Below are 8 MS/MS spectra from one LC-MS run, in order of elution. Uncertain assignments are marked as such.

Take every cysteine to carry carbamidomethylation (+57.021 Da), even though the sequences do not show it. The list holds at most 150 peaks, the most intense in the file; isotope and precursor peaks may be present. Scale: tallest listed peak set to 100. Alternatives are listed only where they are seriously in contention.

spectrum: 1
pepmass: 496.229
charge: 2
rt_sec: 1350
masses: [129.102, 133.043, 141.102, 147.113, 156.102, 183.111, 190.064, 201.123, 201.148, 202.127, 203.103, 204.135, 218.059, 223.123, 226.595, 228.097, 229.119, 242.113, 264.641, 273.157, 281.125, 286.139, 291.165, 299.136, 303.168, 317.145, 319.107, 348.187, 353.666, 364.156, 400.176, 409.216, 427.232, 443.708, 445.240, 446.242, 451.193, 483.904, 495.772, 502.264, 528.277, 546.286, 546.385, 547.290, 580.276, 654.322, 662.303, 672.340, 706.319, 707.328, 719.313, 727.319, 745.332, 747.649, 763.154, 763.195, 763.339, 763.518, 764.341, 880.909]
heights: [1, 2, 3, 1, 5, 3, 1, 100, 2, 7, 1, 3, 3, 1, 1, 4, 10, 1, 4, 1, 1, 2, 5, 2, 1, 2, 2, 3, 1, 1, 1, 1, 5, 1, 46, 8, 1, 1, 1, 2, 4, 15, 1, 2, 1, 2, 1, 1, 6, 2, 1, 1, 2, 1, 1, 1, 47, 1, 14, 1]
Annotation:
147.11	y1
204.14	y2
291.17	y3
348.19	y4
445.24	y5
223.12	y5^2+
546.29	y6
706.32	y7
353.67	y7^2+
763.34	y8
229.12	b2
286.14	b3
129.10	y1-H2O
273.16	y3-H2O
427.23	y5-H2O
528.28	y6-H2O
264.64	y6-H2O^2+
745.33	y8-H2O
201.12	a2
190.06	int(GC-CO)
218.06	int(GC)
242.11	int(PGS)
299.14	int(PGSG)
319.11	int(GCT)
133.04	imm(C(cam))
202.13	a2 isotope
446.24	y5 isotope
547.29	y6 isotope
707.33	y7 isotope
764.34	y8 isotope
Best hit: DIGCTPGSGK, 99%
Elemental formula: C39H66N12O16S
Theoretical neutral mass: 990.4440 Da
Organism: Homo sapiens
Stretches of unproven order: D1-I2

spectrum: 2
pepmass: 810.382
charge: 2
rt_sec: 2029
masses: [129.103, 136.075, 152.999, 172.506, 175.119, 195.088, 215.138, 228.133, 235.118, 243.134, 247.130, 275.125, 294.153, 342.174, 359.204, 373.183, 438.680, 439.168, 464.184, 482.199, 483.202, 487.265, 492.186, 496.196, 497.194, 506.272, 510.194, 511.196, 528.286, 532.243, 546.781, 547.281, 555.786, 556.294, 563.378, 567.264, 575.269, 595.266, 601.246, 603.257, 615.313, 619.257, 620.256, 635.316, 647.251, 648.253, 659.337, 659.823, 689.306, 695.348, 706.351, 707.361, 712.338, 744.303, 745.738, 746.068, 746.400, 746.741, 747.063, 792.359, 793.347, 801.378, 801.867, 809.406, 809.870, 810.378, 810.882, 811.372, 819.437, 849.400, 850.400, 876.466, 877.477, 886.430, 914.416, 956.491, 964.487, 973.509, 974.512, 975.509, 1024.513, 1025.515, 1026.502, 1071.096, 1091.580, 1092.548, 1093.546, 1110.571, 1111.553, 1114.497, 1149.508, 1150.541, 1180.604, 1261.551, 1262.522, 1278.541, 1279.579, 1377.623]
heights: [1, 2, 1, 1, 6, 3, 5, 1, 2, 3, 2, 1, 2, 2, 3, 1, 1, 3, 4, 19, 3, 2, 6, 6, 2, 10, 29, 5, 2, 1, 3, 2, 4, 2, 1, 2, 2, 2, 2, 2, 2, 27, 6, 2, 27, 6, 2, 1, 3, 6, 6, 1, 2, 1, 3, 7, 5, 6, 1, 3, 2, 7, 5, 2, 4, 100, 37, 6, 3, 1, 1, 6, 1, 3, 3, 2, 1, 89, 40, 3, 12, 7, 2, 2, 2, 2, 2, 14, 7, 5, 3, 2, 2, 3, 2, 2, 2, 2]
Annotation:
175.12	y1
359.20	y3
506.27	y4
635.32	y5
706.35	y6
819.44	y7
876.47	y8
973.51	y9
487.27	y9^2+
1110.57	y10
555.79	y10^2+
510.19	b5
647.25	b6
744.30	b7
914.42	b9
1114.50	b11
1261.55	b12
342.17	y3-NH3
956.49	y9-NH3
1092.55	y10-H2O
1093.55	y10-NH3
546.78	y10-H2O^2+
615.31	y11-H2O^2+
492.19	b5-H2O
482.20	a5
619.26	a6
801.38	parent-H2O^2+
801.87	parent-NH3^2+
810.38	parent^2+
235.12	int(HP)
247.13	int(HH-CO)
275.13	int(HH)
483.20	a5 isotope
511.20	b5 isotope
547.28	y10-H2O^2+ isotope
620.26	a6 isotope
648.25	b6 isotope
810.88	parent^2+ isotope
877.48	y8 isotope
974.51	y9 isotope
975.51	y9 2nd isotope
Best hit: (pyro)-ESSSHHPGIAEFPSR, 65%

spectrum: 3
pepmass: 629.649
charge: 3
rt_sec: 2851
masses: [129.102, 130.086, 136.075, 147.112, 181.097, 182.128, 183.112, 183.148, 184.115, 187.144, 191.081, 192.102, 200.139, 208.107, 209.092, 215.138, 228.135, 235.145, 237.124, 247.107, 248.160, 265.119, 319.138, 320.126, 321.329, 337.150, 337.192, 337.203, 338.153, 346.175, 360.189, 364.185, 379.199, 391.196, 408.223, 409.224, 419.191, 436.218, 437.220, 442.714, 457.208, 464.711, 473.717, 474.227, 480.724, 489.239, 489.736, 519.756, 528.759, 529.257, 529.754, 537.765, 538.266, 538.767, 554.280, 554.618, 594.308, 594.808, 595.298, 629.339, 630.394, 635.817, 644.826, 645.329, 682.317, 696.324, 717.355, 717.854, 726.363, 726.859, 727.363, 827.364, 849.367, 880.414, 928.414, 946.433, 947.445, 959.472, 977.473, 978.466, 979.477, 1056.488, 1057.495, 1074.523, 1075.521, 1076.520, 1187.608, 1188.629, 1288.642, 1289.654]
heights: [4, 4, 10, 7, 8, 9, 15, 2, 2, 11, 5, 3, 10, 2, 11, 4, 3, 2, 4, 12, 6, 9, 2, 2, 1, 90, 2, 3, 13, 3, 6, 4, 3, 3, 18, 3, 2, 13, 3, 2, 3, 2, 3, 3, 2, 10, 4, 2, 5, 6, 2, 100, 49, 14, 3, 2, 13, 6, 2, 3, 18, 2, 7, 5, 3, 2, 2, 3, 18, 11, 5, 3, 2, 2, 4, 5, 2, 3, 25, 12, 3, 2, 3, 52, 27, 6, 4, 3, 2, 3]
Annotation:
147.11	y1
248.16	y2
379.20	y3
880.41	y7
977.47	y8
489.24	y8^2+
1074.52	y9
537.77	y9^2+
1187.61	y10
594.31	y10^2+
1288.64	y11
644.83	y11^2+
726.36	y12^2+
209.09	b2
337.15	b3
436.22	b4
129.10	y1-H2O
130.09	y1-NH3
480.72	y8-NH3^2+
1057.50	y9-NH3
528.76	y9-H2O^2+
529.26	y9-NH3^2+
635.82	y11-H2O^2+
717.36	y12-H2O^2+
717.85	y12-NH3^2+
191.08	b2-H2O
319.14	b3-H2O
320.13	b3-NH3
419.19	b4-NH3
682.32	b6-H2O
181.10	a2
408.22	a4
187.14	int(TL-CO)
200.14	int(QV-CO)
215.14	int(TL)
228.14	int(QV)
237.12	int(YT-CO)
247.11	int(YT-H2O)
265.12	int(YT)
346.18	int(VYT-H2O)
364.19	int(VYT)
391.20	int(QVY)
696.32	int(PPSREE)
136.08	imm(Y)
338.15	b3 isotope
409.22	a4 isotope
437.22	b4 isotope
489.74	y8^2+ isotope
529.75	y9-NH3^2+ isotope
538.27	y9^2+ isotope
538.77	y9^2+ 2nd isotope
594.81	y10^2+ isotope
645.33	y11^2+ isotope
726.86	y12^2+ isotope
727.36	y12^2+ 2nd isotope
1075.52	y9 isotope
1076.52	y9 2nd isotope
Best hit: (pyro)-EPQVYTLPPSREEMTK, 75%

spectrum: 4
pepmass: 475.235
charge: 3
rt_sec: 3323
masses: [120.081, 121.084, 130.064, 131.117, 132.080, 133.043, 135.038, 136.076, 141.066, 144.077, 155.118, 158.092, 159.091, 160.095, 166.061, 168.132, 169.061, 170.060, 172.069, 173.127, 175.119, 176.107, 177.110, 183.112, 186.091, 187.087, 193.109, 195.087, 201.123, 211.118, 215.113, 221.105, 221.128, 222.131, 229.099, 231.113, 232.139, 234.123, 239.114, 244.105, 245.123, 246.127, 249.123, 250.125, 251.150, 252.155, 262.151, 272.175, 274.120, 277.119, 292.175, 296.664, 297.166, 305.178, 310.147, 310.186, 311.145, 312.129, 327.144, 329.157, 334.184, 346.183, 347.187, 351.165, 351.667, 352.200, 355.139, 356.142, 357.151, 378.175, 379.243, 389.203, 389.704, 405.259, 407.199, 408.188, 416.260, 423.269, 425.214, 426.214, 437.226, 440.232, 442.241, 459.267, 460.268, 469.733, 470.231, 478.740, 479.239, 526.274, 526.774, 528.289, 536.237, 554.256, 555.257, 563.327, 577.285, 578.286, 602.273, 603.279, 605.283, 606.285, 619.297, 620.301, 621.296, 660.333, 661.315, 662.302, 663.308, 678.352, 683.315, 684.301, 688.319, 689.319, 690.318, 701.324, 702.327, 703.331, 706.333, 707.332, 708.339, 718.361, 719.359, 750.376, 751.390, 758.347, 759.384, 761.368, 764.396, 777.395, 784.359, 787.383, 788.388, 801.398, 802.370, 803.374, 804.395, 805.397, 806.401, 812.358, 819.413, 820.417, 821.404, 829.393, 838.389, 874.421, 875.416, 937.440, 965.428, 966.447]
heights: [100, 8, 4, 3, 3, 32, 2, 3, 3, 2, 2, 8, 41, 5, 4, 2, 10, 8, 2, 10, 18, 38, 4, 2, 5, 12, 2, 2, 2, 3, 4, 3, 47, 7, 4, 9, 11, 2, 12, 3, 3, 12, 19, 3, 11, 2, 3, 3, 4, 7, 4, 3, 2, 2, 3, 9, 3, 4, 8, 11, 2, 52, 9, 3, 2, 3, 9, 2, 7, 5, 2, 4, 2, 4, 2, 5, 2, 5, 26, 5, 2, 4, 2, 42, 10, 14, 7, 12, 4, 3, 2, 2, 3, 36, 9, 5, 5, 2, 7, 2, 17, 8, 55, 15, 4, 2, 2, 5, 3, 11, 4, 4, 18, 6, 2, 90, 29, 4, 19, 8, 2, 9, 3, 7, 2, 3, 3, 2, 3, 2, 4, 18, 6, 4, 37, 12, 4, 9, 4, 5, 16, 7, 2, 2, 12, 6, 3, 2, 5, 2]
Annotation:
175.12	y1
232.14	y2
346.18	y3
459.27	y4
619.30	y5
718.36	y6
819.41	y7
478.74	y8^2+
169.06	b2
355.14	b3
605.28	b5
706.33	b6
805.40	b7
965.43	b8
158.09	y1-NH3
215.11	y2-NH3
329.16	y3-NH3
442.24	y4-NH3
602.27	y5-NH3
801.40	y7-H2O
469.73	y8-H2O^2+
526.27	y9-H2O^2+
688.32	b6-H2O
787.38	b7-H2O
141.07	a2
327.14	a3
577.29	a5
334.18	int(IHT-H2O)
352.20	int(IHT)
437.23	int(WIH)
133.04	imm(C(cam))
159.09	imm(W)
160.10	imm(W) isotope
347.19	y3 isotope
356.14	b3 isotope
460.27	y4 isotope
470.23	y8-H2O^2+ isotope
479.24	y8^2+ isotope
526.77	y9-H2O^2+ isotope
578.29	a5 isotope
603.28	y5-NH3 isotope
606.29	b5 isotope
620.30	y5 isotope
689.32	b6-H2O isotope
690.32	b6-H2O 2nd isotope
707.33	b6 isotope
708.34	b6 2nd isotope
719.36	y6 isotope
788.39	b7-H2O isotope
806.40	b7 isotope
820.42	y7 isotope
Best hit: (pyro)-EGWIHTVCINGR, 55%

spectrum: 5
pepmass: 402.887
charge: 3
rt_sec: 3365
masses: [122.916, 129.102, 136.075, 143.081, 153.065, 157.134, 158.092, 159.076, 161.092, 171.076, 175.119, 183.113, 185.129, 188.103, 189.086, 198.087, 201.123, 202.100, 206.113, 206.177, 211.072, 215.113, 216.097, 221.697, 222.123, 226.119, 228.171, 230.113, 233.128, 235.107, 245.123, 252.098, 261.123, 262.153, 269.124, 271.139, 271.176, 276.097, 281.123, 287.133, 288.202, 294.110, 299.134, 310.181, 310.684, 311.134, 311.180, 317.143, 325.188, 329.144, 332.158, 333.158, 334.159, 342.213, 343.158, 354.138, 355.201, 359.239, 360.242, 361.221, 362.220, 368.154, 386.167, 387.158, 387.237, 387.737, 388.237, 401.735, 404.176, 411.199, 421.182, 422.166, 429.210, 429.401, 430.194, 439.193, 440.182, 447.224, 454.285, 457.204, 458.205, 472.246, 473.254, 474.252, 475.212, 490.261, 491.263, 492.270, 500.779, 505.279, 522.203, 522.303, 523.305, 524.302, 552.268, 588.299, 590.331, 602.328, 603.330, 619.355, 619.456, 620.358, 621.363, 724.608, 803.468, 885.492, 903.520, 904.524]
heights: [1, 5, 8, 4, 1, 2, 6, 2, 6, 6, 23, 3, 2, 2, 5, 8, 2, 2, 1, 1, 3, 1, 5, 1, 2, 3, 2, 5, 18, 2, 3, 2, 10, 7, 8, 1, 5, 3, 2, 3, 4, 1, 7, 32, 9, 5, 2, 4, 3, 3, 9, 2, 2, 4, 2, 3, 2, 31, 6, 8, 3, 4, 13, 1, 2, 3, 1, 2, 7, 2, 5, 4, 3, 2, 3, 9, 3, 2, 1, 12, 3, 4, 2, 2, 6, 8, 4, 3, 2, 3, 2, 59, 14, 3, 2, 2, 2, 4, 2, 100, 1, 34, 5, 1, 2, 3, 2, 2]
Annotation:
175.12	y1
288.20	y2
359.24	y3
522.30	y4
619.36	y5
310.18	y5^2+
803.47	y7
189.09	b2
317.14	b3
475.21	b5
588.30	b6
158.09	y1-NH3
271.18	y2-NH3
342.21	y3-NH3
505.28	y4-NH3
602.33	y5-NH3
500.78	y9-H2O^2+
171.08	b2-H2O
299.13	b3-H2O
386.17	b4-H2O
457.20	b5-H2O
161.09	a2
157.13	int(AI-CO)
159.08	int(SA)
185.13	int(AI)
188.10	int(QS-CO)
198.09	int(QS-H2O)
216.10	int(QS)
230.11	int(TQ)
233.13	int(PY-CO)
235.11	int(YA)
261.12	int(PY)
269.12	int(QSA-H2O)
287.13	int(QSA)
332.16	int(PYA)
136.08	imm(Y)
310.68	y5^2+ isotope
333.16	int(PYA) isotope
360.24	y3 isotope
458.21	b5-H2O isotope
523.31	y4 isotope
603.33	y5-NH3 isotope
620.36	y5 isotope
621.36	y5 2nd isotope
Best hit: STQSAIPYALR, 99%
Elemental formula: C53H87N15O17
Theoretical neutral mass: 1205.6404 Da
Organism: Homo sapiens
Stretches of unproven order: S1-T2

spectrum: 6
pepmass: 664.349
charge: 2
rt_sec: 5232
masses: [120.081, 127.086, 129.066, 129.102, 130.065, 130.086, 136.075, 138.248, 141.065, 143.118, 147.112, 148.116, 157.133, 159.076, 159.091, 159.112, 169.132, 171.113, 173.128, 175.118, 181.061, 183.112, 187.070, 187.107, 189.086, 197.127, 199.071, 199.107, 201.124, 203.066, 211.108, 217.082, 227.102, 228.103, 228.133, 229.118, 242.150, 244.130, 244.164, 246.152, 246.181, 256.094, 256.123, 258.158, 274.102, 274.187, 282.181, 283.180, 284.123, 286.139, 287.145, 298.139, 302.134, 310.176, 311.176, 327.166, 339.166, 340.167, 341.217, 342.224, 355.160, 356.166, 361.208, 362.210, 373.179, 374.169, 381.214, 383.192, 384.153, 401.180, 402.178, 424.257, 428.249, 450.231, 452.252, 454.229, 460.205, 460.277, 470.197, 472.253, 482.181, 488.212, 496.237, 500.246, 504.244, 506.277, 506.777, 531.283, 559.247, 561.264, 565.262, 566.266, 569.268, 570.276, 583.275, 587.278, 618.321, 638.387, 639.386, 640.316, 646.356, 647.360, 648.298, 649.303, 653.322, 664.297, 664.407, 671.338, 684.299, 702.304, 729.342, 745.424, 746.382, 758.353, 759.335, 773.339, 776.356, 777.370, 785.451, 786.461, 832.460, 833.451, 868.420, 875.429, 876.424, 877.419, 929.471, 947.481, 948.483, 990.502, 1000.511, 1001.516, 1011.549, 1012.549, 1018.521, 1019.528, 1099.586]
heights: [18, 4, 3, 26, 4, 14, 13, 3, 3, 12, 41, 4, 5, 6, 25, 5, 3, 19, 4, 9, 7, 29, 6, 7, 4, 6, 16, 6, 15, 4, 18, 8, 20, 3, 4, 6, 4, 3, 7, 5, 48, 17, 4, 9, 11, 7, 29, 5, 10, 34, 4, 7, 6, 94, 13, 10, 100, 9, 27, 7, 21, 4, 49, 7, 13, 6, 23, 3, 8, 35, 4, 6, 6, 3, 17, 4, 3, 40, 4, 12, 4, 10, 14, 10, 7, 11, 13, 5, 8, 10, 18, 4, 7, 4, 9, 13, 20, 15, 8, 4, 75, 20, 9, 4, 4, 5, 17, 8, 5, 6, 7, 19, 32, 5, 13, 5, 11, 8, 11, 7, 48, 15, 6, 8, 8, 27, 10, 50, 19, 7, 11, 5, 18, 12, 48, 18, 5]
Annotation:
147.11	y1
246.18	y2
361.21	y3
460.28	y4
646.36	y5
745.42	y6
832.46	y7
947.48	y8
1018.52	y9
211.11	b2
310.18	b3
381.21	b4
496.24	b5
583.28	b6
868.42	b8
129.10	y1-H2O
130.09	y1-NH3
929.47	y8-H2O
1000.51	y9-H2O
1099.59	y10-H2O
565.26	b6-H2O
183.11	a2
282.18	a3
143.12	int(VA-CO)
159.08	int(AD-CO)
159.11	int(SV-CO)
171.11	int(VA)
187.07	int(AD)
187.11	int(SV)
203.07	int(DS)
256.09	int(ADS-H2O)
274.10	int(ADS)
284.12	int(DSV-H2O)
286.14	int(VAD)
302.13	int(DSV)
401.18	int(WVD)
472.25	int(SVWV)
488.21	int(DSVW)
159.09	imm(W)
148.12	y1 isotope
287.15	int(VAD) isotope
362.21	y3 isotope
566.27	b6-H2O isotope
647.36	y5 isotope
948.48	y8 isotope
1001.52	y9-H2O isotope
1019.53	y9 isotope
Best hit: (pyro)-EVVADSVWVDVK, 75%

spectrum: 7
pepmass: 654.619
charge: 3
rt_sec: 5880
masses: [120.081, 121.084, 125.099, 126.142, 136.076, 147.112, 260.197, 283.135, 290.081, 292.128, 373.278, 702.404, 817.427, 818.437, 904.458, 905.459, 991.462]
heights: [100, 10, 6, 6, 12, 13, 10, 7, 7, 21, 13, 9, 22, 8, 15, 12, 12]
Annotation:
147.11	y1
260.20	y2
373.28	y3
702.40	y6
817.43	y7
904.46	y8
292.13	b3
290.08	int(CE)
120.08	imm(F)
121.08	imm(F) isotope
818.44	y7 isotope
905.46	y8 isotope
Best hit: SGFFCEENSSDDDVILK, 90%
Elemental formula: C83H124N20O33S
Theoretical neutral mass: 1960.8360 Da
Organism: Homo sapiens
Stretches of unproven order: S1-F3, F4-S9, D12-V14

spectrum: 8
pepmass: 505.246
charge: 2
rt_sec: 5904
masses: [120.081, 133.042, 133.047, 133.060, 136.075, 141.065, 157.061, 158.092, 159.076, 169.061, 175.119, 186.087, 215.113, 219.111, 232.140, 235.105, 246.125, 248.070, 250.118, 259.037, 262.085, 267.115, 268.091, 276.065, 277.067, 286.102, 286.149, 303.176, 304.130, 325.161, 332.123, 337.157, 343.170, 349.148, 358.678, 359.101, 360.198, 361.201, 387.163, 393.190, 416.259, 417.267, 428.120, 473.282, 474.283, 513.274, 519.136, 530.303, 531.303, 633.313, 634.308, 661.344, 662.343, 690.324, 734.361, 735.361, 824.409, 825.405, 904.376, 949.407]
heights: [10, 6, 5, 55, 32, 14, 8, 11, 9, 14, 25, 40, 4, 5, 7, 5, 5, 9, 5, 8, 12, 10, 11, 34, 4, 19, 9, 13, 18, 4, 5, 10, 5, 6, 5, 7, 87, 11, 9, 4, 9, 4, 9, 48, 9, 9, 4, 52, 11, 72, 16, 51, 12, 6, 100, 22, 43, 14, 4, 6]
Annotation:
175.12	y1
303.18	y2
416.26	y3
530.30	y4
661.34	y5
824.41	y6
186.09	b2
349.15	b3
286.15	y2-NH3
513.27	y4-NH3
169.06	b2-NH3
332.12	b3-NH3
158.09	a2
136.08	imm(Y)
531.30	y4 isotope
662.34	y5 isotope
825.41	y6 isotope
Best hit: ANYMNLQR, 99%
Elemental formula: C42H68N14O13S
Theoretical neutral mass: 1008.4811 Da
Organism: Homo sapiens
Stretches of unproven order: A1-N2

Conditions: Sample source (organism): Homo sapiens. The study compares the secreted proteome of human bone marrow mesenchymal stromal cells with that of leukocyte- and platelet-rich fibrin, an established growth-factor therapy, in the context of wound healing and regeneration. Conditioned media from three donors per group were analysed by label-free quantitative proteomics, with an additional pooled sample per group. Conditions of this sample: material: L-PRF conditioned medium; extract: conditioned medium, 3 kDa ultrafiltration. Protease: trypsin. Which instrument and fragmentation? LTQ Orbitrap Elite and HCD.